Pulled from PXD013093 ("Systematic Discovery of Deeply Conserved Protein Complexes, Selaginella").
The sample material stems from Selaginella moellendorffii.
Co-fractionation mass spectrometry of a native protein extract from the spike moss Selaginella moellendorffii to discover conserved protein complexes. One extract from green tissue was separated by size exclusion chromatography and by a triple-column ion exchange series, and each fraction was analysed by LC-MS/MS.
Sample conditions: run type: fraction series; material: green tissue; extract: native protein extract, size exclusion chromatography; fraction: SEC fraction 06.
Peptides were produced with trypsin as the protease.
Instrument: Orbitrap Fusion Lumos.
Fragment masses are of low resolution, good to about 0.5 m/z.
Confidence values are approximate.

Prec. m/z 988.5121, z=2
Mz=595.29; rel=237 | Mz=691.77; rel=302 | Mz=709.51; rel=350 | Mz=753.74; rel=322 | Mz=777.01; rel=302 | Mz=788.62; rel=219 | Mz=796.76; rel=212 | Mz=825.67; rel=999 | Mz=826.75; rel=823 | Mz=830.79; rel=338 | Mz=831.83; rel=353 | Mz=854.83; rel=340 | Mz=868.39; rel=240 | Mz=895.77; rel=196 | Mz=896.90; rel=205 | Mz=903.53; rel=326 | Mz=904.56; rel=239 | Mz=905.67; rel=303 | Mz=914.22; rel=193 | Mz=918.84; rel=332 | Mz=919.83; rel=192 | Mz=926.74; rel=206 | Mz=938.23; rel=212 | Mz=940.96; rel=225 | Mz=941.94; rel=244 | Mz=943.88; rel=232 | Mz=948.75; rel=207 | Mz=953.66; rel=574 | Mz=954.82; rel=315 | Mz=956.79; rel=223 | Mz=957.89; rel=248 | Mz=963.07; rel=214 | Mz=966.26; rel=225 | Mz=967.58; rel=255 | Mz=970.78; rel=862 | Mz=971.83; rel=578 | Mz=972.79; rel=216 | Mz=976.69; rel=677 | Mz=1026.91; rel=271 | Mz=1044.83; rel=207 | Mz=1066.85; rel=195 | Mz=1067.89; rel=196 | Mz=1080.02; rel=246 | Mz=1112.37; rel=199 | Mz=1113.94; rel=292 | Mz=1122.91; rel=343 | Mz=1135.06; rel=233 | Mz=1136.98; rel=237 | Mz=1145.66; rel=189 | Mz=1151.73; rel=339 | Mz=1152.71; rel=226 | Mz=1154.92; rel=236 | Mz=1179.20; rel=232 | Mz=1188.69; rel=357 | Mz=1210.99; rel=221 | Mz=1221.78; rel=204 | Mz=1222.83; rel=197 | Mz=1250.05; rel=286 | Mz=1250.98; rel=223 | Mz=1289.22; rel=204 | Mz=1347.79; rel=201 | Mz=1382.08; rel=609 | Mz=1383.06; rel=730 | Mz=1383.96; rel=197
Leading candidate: TSSGFDPAM(ox)LQPVVEILR
Probability: 0.90
Could also be: none found
Mods: oxidation on M9; Elemental formula: C87H142N22O28S; Monoisotopic mass: 1975.0085 Da; Mass error: +0.6 ppm; Explained intensity: 21%; Bonds covered: 6 of 17; Observed mass: 1975.010 Da
Annotated peaks:
- 595.29: b6
- 691.77: y12++
- 825.67: y7
- 938.23: y17++
- 953.66: y8
- 954.82: y8 isotope
- 1066.85: y9
- 1151.73: b11
- 1152.71: b11 isotope
- 1347.79: b13
- 1382.08: y12